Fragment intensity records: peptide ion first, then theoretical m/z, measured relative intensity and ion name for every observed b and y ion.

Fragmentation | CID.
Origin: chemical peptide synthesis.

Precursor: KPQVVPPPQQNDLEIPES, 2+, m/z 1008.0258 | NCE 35
332.145	360	y3
445.229	80	y4
453.282	40	b4
552.350	809	b5
649.403	50	b6
687.356	10	y6
746.456	10	b7
785.915	120	b14²⁺
842.457	999	b15²⁺
843.509	110	b8
890.983	40	b16²⁺
955.505	160	b17²⁺
971.567	30	b9
1099.626	20	b10
1213.669	20	b11
1328.696	50	b12
1366.649	20	y12
1441.780	70	b13
1463.701	500	y13
1562.770	20	y14
1570.822	150	b14
1683.906	879	b15

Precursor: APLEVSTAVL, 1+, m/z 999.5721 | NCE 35
411.224	60	b4
510.292	140	b5
589.356	10	y6
597.324	40	b6
698.372	110	b7
769.409	539	b8
868.477	999	b9

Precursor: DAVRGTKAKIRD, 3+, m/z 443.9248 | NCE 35
187.071	67	b2
266.166	133	y4²⁺
290.146	67	y2
301.685	666	y5²⁺
364.706	133	b7²⁺
365.732	400	y6²⁺
400.225	999	b8²⁺
403.230	666	y3
416.256	266	y7²⁺
464.272	200	b9²⁺
522.817	67	y9²⁺
531.325	532	y4
572.352	333	y10²⁺
600.310	266	b6
602.362	599	y5
728.405	400	b7
799.442	67	b8

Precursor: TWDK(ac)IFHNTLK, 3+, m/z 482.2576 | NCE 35
260.197	120	y2
288.134	120	b2
380.211	20	y6²⁺
403.161	10	b3
436.753	10	y7²⁺
521.806	50	y8²⁺
579.319	999	y9²⁺
593.288	30	b9²⁺
612.346	10	y5
649.830	20	b10²⁺
672.359	140	y10²⁺
759.415	10	y6

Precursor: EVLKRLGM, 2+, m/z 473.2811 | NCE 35
150.058	60	y1
207.080	80	y2
229.118	200	b2
302.684	120	y5²⁺
313.703	160	b5²⁺
320.164	70	y3
342.202	180	b3
359.226	999	y6²⁺
370.245	100	b6²⁺
398.756	759	b7²⁺
408.760	619	y7²⁺
476.265	200	y4
604.360	689	y5
626.398	70	b5
717.444	839	y6
739.482	30	b6
796.504	150	b7
816.512	10	y7